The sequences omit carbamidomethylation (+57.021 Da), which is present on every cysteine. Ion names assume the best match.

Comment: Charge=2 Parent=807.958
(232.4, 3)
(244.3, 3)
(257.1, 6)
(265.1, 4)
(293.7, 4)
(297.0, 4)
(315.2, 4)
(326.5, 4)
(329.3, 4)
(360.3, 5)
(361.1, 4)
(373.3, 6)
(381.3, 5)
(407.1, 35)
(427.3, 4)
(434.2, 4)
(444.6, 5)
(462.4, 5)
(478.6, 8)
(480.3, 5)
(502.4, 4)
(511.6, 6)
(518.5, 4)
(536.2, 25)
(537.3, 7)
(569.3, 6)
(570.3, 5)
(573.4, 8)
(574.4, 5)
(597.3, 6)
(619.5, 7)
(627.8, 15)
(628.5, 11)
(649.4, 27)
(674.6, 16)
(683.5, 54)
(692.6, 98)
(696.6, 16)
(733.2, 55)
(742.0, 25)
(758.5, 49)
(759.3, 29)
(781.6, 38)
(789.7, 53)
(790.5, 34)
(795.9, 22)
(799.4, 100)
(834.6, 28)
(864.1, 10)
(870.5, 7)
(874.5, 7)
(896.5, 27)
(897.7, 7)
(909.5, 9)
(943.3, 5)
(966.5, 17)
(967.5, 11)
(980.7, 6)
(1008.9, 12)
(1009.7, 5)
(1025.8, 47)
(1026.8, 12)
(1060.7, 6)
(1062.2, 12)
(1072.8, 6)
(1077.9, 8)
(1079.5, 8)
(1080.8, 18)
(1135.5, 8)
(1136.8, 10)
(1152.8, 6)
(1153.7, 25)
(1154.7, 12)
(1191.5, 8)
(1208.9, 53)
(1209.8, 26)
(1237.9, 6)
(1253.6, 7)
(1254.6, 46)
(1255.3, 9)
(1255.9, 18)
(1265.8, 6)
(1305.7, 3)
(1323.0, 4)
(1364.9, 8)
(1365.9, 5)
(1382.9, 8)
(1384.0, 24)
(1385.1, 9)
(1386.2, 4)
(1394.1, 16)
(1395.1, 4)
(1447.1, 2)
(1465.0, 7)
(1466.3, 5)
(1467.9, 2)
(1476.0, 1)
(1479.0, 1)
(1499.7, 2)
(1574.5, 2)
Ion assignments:
* 799.4 = precursor-H2O++
* 692.6 = y13++
* 733.2 = b14++
* 683.5 = y13-H2O++
* 1208.9 = b10
* 758.5 = y14++
* 1025.8 = y10
* 1254.6 = y12
* 781.6 = y8
* 407.1 = y5
* 834.6 = b7
* 649.4 = y7
* 896.5 = y9
* 1209.8 = b10 isotope
* 536.2 = y6
* 1153.7 = y11
* 966.5 = b8
* 627.8 = y12++
* 1026.8 = y10 isotope
* 1154.7 = y11 isotope
* 967.5 = b8 isotope
* 573.4 = b5-NH3
* 1079.5 = b9
* 1135.5 = y11-H2O
* 1465.0 = b14
* 537.3 = y6 isotope
* 1265.8 = b11
* 462.4 = b4
* 434.2 = a4
* 518.5 = y6-H2O
* 232.4 = b2
* 1305.7 = b12-NH3
First choice: VK[Label:2H(4)]ETQEDK[Label:2H(4)]LEGGAAK[Label:2H(4)]
Confidence in the match: confident
Lower-ranked matches: -
Modified residues: a SILAC label on K2, a SILAC label on K8 and a SILAC label on K15
Formula: C67H103[2H]12N19O26
Share of listed intensity explained: 59%
Protein match: Band 4.1-like protein 2 (EPB41L2, O43491)
Order not fixed by the main ion series: G12-A14

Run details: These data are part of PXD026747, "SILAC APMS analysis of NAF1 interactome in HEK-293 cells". Organism of origin: Homo sapiens. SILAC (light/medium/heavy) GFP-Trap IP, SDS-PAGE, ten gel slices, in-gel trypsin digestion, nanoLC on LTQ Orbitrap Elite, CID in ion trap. Sample conditions: strain: Flp-In T-REx 293; material: cells; time: 3 h induction. The proteins were cleaved with trypsin. The peptides were measured on LTQ Orbitrap Elite. Fragments were measured at unit resolution, so match them within 0.5 m/z.